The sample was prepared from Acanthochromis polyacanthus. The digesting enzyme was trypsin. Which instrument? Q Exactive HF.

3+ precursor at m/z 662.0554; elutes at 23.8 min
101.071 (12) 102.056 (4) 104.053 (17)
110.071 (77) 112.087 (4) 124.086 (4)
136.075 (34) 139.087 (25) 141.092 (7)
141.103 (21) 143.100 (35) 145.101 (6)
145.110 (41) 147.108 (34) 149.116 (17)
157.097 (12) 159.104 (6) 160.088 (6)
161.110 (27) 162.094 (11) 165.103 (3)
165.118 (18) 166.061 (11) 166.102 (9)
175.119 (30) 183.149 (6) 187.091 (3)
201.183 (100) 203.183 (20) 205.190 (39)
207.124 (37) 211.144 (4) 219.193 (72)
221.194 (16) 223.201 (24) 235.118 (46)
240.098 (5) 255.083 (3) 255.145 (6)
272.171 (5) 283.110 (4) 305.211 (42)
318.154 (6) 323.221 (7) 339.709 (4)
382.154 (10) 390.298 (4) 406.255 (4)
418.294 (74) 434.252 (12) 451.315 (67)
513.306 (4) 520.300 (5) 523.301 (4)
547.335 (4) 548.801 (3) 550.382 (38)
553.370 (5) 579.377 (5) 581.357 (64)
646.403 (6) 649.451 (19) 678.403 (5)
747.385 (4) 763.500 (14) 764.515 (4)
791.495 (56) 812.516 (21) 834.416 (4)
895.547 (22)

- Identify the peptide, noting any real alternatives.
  {"[+304.2054]-IYPLPHM[+15.9949]YVVK[+304.2054]": "99%"}

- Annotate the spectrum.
  104.053 imm. M | 110.071 imm. H | 136.075 imm. Y | 305.211 tag ion | 382.154 internal PHM[+15.9949] | 390.298 a1 | 418.294 b1 | 451.315 y1 | 513.306 b6++ | 548.801 y6++ | 550.382 y2 | 581.357 b2 | 649.451 y3 | 678.403 b3 | 763.500 a4 | 791.495 b4 | 812.516 y4 | 895.547 y5-CH4SO

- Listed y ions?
  y1, y2, y3, y4 and y6.

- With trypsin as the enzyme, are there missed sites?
  Zero.

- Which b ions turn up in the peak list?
  b1, b2, b3, b4 and b6.